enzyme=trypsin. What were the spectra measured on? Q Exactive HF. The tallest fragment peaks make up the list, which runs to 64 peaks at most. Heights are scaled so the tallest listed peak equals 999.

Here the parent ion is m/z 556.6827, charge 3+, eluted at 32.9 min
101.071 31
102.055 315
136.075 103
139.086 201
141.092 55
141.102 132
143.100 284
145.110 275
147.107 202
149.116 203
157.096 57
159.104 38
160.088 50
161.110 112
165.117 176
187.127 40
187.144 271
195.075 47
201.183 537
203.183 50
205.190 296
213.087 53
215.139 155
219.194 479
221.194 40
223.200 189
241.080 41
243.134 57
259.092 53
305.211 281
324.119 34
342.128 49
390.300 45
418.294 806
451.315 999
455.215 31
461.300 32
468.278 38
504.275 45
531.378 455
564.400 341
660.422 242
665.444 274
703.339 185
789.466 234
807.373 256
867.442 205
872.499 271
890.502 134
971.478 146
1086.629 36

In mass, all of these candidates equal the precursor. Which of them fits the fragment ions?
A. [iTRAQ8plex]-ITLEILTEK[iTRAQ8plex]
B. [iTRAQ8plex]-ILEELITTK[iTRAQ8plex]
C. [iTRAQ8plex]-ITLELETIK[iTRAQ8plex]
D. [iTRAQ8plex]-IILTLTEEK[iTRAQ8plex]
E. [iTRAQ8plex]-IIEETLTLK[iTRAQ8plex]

[iTRAQ8plex]-IIEETLTLK[iTRAQ8plex] (E). Match counts for b and y ions: 2 for A, 5 for B, 4 for C, 3 for D and 8 for E.

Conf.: very strong
What each peak is: {"451.32": "y1", "418.29": "b1", "531.38": "b2", "564.40": "y2", "102.06": "imm E", "305.21": "tag ion", "665.44": "y3", "872.50": "b5-H2O", "660.42": "b3", "789.47": "b4", "890.50": "b5", "390.30": "a1", "1086.63": "b7-H2O"}